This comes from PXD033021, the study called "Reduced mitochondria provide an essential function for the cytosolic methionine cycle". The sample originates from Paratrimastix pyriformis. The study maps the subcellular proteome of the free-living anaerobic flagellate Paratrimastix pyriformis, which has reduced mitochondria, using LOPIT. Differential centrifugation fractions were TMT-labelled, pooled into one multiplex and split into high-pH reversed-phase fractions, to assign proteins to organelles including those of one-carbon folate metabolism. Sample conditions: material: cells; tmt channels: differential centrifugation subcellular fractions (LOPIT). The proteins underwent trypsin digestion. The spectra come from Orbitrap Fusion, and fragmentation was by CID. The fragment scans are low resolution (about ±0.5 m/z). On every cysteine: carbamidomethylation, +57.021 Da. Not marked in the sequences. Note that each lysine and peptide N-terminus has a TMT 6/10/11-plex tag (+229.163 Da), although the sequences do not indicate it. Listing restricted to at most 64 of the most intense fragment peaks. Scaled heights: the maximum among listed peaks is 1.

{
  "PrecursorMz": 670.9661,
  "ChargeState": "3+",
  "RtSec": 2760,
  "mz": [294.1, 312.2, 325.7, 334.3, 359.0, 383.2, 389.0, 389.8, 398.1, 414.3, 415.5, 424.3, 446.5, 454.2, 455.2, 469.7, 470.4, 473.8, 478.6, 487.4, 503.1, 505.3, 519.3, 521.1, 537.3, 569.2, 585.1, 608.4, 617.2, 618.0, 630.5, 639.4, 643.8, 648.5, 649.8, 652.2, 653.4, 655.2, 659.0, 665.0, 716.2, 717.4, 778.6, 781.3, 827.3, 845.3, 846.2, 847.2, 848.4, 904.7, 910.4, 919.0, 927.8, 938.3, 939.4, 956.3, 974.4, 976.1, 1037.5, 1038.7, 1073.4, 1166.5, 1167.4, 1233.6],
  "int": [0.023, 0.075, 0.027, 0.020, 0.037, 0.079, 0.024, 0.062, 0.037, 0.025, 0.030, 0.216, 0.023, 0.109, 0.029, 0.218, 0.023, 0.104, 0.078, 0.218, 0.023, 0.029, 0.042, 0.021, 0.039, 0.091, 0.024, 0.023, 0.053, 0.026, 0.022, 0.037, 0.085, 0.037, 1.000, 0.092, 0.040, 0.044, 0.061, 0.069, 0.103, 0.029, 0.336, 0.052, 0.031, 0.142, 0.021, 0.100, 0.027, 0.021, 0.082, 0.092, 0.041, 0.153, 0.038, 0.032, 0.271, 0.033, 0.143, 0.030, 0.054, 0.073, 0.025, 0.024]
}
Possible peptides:
1) EQYQCVEEM(ox)DAAHR: 0.99
PTMs: oxidation on M9
Elemental formula: C79[13C]4H128N23[15N]O30S2
Mass error: -0.5 ppm
Intensity explained: 47%
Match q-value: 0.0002
Protein match: Syntaxin of plants SYP7 (PAPYR_77, A0ABQ8UWP0)
Observed mass: 2009.876 Da
Residues whose order the peaks leave open: E1-Q4
Peak labels: 294.1 is y2-18 | 312.2 is y2 | 383.2 is y3 | 454.2 is y4 | 455.2 is y4+i | 469.7 is b5^2 | 487.4 is b2 or y8^2 | 537.3 is y9^2 | 569.2 is y5 | 617.2 is y10^2 | 716.2 is y6 | 717.4 is y6+i | 778.6 is b4 | 845.3 is y7 | 846.2 is y7+i | 919.0 is b13^2 | 938.3 is b5 | 939.4 is b5+i | 974.4 is y8 | 1037.5 is b6 | 1038.7 is b6+i | 1073.4 is y9 | 1166.5 is b7 | 1167.4 is b7+i | 1233.6 is y10